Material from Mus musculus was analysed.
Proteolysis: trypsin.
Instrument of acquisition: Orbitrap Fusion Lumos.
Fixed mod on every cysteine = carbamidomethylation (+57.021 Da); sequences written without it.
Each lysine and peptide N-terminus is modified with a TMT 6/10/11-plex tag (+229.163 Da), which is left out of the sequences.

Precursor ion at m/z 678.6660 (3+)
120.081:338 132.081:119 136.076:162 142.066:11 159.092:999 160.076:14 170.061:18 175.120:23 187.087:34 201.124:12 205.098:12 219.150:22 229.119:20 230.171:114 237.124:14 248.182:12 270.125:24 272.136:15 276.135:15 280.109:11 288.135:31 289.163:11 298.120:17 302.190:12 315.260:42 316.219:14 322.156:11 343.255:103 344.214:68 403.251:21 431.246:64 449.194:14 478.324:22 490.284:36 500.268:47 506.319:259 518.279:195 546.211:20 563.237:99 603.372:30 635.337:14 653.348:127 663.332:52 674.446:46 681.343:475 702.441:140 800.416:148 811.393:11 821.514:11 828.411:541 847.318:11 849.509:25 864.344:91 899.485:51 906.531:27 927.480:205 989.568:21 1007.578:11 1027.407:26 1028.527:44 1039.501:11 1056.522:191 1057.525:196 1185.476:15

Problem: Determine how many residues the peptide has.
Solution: The peptide is 14 residues long.

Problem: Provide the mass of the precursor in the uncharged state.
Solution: The neutral mass is 2032.976 Da, from (m/z − 1.00728) × 3.

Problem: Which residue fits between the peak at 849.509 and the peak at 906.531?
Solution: That is a gap of 57.022, so it matches glycine (G) (residue mass 57.021).

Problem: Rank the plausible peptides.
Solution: IYPVFGTYWDNCNR (0.99)

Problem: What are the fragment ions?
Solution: y1 = 175.120; y2 = 289.163; y3 = 449.194; y4 = 563.237; y6 = 864.344; y7 = 1027.407; y9 = 1185.476; b1 = 343.255; b2 = 506.319; b3 = 603.372; b4 = 702.441; b5 = 849.509; b6 = 906.531; b7 = 1007.578; y2-NH3 = 272.136; y4-NH3 = 546.211; y6-NH3 = 847.318; b7-H2O = 989.568; a1 = 315.260; a2 = 478.324; a4 = 674.446; a5 = 821.514; int FG = 205.098; imm F = 120.081; imm Y = 136.076; imm W = 159.092; intact tag = 230.171